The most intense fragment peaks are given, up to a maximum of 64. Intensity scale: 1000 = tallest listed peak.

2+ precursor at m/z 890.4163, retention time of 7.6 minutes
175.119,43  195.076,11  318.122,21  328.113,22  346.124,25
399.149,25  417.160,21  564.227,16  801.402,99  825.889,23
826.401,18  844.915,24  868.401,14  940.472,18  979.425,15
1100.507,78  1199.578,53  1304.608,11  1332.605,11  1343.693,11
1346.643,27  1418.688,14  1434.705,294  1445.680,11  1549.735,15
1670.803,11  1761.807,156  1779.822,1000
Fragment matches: 175.12 (y1 +R); 801.40 (y7); 1434.71 (y12); 1549.74 (y13 +D); 825.89 (y14^2 +T); 346.12 (b3 +ETD); 417.16 (b4 +A); 564.23 (b5 +F); 979.43 (b8 +VC(cam)R); 1332.61 (b12); 1445.68 (b13 +L); 318.12 (y2-NH3); 940.47 (y8-NH3); 1100.51 (y9-NH3); 1199.58 (y10-NH3); 1346.64 (y11-NH3); 328.11 (b3-H2O); 399.15 (b4-H2O); 1304.61 (a12); 1779.82 (prec)
Best match: ETDAFVC(cam)RPNAALC(cam)R
Chance of being right: 0.99
Alternative assignments: none
Mods: carbamidomethylation on C7 and carbamidomethylation on C14; Theoretical neutral mass: 1778.8192 Da; Precursor error: -0.7 ppm; Share of listed intensity explained: 88%; Bonds covered: 9 of 14; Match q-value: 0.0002

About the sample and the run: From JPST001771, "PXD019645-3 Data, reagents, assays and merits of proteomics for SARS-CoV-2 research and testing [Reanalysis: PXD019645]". Experimental condition: material: cells. Proteolysis was carried out with trypsin. The instrument was Orbitrap Fusion Lumos.